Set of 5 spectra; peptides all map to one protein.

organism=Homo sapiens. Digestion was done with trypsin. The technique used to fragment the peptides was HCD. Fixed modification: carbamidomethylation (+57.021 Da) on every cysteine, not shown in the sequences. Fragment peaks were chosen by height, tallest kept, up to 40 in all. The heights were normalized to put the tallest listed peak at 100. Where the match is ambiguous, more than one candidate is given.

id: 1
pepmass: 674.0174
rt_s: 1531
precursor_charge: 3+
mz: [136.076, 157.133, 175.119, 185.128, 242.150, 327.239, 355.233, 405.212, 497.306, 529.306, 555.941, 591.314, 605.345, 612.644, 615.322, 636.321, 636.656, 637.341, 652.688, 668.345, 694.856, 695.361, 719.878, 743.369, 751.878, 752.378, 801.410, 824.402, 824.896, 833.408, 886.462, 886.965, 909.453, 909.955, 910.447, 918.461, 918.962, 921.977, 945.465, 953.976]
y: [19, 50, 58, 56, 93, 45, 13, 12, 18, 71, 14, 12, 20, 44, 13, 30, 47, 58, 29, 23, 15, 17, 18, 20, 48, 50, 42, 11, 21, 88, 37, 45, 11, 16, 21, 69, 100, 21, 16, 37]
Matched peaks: 175.119 = y(1), 529.306 = y(8)(2+), 637.341 = y(10)(2+), 694.856 = y(11)(2+), 751.878 = y(12)(2+), 833.408 = y(13)(2+), 918.461 = y(15)(2+), 612.644 = y(15)(3+), 953.976 = y(16)(2+), 636.321 = y(16)(3+), 185.128 = b(2), 242.150 = b(3), 355.233 = b(4), 497.306 = y(8)-64(2+), 605.345 = y(10)-64(2+), 719.878 = y(12)-64(2+), 743.369 = y(12)-17(2+), 801.410 = y(13)-64(2+), 824.402 = y(13)-18(2+), 824.896 = y(13)-17(2+), 886.462 = y(15)-64(2+), 909.453 = y(15)-18(2+), 909.955 = y(15)-17(2+), 921.977 = y(16)-64(2+), 945.465 = y(16)-17(2+), 157.133 = a(2), 327.239 = a(4), 652.688 = precursor-64(3+), 668.345 = precursor-17(3+), 405.212 = internal AGLY, 136.076 = Y immonium, 636.656 = y(16)(3+) isotope, 695.361 = y(11)(2+) isotope, 752.378 = y(12)(2+) isotope, 886.965 = y(15)-64(2+) isotope, 918.962 = y(15)(2+) isotope
Interpretation: IAGLYNDSEPPRKTM(+15.99)RR
Chance of being right: 99%
Other possibilities: none close

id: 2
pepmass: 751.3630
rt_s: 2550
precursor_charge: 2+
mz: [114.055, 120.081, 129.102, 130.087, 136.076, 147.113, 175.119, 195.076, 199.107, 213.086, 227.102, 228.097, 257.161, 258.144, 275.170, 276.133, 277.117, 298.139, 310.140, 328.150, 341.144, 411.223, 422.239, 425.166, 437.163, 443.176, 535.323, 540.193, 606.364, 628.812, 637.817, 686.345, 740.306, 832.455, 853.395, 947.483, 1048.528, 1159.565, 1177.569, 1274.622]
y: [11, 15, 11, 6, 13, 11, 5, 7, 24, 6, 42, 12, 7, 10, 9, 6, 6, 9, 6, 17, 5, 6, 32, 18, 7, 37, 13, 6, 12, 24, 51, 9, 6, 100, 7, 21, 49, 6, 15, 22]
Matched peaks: 147.113 = y(1), 275.170 = y(2), 422.239 = y(3), 535.323 = y(4), 606.364 = y(5), 832.455 = y(7), 947.483 = y(8), 1048.528 = y(9), 1177.569 = y(10), 1274.622 = y(11), 637.817 = y(11)(2+), 114.055 = b(1), 228.097 = b(2), 129.102 = y(1)-18, 130.087 = y(1)-17, 257.161 = y(2)-18, 258.144 = y(2)-17, 1159.565 = y(10)-18, 628.812 = y(11)-18(2+), 437.163 = b(4)-17, 199.107 = internal PE-28, 213.086 = internal DP, 227.102 = internal PE, 276.133 = internal FQ, 298.139 = internal PEA, 310.140 = internal PET-18, 328.150 = internal PET, 341.144 = internal NPE, 411.223 = internal PEAL, 443.176 = internal PETD, 686.345 = internal PEALFQ, 120.081 = F immonium
Interpretation: (+42.01)-ANPETDPEALFQK
Chance of being right: 99%
Other possibilities: none close

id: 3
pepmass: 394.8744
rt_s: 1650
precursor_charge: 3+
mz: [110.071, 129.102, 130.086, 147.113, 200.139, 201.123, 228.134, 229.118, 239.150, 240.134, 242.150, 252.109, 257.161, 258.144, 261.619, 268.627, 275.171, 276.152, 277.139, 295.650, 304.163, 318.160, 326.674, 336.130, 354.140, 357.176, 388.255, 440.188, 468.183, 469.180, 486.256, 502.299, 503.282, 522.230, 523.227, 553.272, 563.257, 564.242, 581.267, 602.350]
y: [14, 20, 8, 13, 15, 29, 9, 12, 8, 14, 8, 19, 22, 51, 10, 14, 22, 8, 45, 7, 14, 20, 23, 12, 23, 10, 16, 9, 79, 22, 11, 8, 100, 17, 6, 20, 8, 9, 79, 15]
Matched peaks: 147.113 = y(1), 275.171 = y(2), 388.255 = y(3), 503.282 = y(4), 602.350 = y(5), 354.140 = b(3), 468.183 = b(4), 581.267 = b(5), 129.102 = y(1)-18, 130.086 = y(1)-17, 257.161 = y(2)-18, 258.144 = y(2)-17, 486.256 = y(4)-17, 336.130 = b(3)-18, 563.257 = b(5)-18, 564.242 = b(5)-17, 440.188 = a(4), 553.272 = a(5), 200.139 = internal NL-28, 201.123 = internal N(+0.98)I-28, 228.134 = internal NL, 229.118 = internal N(+0.98)I, 242.150 = internal IQ, 252.109 = internal HN, 357.176 = internal N(+0.98)IQ, 110.071 = H immonium
Interpretation: SEHNLVN(+0.98)IQK
Chance of being right: 98%
Other possibilities: none close

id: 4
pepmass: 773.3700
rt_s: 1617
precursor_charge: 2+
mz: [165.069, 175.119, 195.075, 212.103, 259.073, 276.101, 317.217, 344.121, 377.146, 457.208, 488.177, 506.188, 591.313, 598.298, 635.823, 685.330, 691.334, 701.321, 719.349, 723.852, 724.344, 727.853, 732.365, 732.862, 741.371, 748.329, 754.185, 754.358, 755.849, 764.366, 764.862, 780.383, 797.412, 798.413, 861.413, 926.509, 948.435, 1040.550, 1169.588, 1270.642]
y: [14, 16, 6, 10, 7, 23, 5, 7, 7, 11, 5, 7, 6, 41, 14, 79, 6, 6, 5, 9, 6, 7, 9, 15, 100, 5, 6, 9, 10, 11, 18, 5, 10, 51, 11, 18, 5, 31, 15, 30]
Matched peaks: 175.119 = y(1), 598.298 = y(4), 685.330 = y(5), 798.413 = y(6), 926.509 = y(7), 1040.550 = y(8), 1169.588 = y(9), 1270.642 = y(10), 635.823 = y(10)(2+), 276.101 = b(2), 377.146 = b(3), 506.188 = b(4), 748.329 = b(6), 861.413 = b(7), 948.435 = b(8), 691.334 = y(11)-17(2+), 212.103 = b(2)-64, 259.073 = b(2)-17, 488.177 = b(4)-18, 797.412 = b(7)-64, 741.371 = precursor-64(2+), 764.366 = precursor-18(2+), 764.862 = precursor-17(2+)
Interpretation: M(+15.99)QTENKISPYYR
Chance of being right: 99%
Other possibilities: none close

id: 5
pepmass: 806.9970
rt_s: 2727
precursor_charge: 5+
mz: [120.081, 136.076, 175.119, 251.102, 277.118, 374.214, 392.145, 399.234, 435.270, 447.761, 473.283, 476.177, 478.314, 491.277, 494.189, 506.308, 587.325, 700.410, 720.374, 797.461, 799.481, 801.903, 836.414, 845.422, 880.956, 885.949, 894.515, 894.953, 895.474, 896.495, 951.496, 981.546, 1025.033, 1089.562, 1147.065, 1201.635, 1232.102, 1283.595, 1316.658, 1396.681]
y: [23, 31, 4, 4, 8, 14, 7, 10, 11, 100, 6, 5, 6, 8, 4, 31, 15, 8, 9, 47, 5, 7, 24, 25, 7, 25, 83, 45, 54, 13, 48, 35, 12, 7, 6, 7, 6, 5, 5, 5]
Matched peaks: 175.119 = y(1), 374.214 = y(3), 473.283 = y(4), 587.325 = y(5), 797.461 = y(7), 399.234 = y(7)(2+), 894.515 = y(8), 447.761 = y(8)(2+), 981.546 = y(9), 491.277 = y(9)(2+), 1201.635 = y(11), 1316.658 = y(12), 435.270 = b(4), 506.308 = b(5), 700.410 = b(7), 720.374 = b(13)(2+), 801.903 = b(14)(2+), 845.422 = b(15)(2+), 894.953 = b(16)(2+), 951.496 = b(17)(2+), 1025.033 = b(18)(2+), 1147.065 = b(20)(2+), 836.414 = b(15)-18(2+), 885.949 = b(16)-18(2+), 1232.102 = b(22)-18(2+), 478.314 = a(5), 251.102 = internal YS, 277.118 = internal FE, 392.145 = internal FED, 120.081 = F immonium, 136.076 = Y immonium
Interpretation: ALIHAPPQRPQDDYSVLFEDTSYADGYSPPLNVAQR
Chance of being right: 99%
Other possibilities: none close

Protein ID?
SAGA-associated factor 29 (SGF29, Q96ES7).

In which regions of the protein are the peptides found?
SEHNLVNIQK (31-40), MQTENKISPYYR (45-56), IAGLYNDSEPPRKTMRR (100-116), ANPETDPEALFQK (218-230), ALIHAPPQRPQDDYSVLFEDTSYADGYSPPLNVAQR (247-282).

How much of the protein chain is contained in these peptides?
88 of its 293 residues (30%).